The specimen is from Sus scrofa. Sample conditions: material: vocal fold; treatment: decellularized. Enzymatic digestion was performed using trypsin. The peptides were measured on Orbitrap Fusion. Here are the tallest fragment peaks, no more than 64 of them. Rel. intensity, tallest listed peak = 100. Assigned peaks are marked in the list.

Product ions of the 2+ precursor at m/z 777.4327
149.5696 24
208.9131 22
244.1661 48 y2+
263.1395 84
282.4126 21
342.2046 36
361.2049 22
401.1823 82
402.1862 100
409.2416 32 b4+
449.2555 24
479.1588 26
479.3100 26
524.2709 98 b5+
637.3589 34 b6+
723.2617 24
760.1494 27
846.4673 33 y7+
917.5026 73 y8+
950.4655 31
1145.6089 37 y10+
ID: [-17.0265]-QALLDLADLFQVPK
Assignment confidence: highly likely
Mods: cyclisation to pyroglutamate on the N-terminus; Molecular formula: C73H116N16O21; Calculated monoisotopic mass: 1552.8501 Da; Residues whose order the peaks leave open: Q1-L4, D8-V12, P13-K14